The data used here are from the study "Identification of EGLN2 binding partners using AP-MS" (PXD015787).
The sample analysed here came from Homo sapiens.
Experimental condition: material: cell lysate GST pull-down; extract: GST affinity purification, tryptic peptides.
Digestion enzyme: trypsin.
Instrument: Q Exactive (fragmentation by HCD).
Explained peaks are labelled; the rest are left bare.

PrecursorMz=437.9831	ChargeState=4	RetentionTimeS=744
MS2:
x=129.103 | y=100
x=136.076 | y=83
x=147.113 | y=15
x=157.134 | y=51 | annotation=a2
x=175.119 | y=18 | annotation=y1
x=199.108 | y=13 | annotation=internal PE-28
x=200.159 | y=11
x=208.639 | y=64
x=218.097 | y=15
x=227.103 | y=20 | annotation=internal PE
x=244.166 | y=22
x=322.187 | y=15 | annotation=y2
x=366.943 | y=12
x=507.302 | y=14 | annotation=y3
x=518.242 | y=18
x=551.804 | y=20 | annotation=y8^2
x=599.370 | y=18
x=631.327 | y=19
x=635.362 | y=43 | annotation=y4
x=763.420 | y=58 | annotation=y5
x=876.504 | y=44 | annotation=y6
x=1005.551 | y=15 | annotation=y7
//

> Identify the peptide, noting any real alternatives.
ALKSC(+57.02)SPELQQK(+57.02)FR (high, 90%)

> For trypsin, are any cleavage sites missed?
1 altogether: after K3.

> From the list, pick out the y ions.
y1, y2, y3, y4, y5, y6, y7 and y8.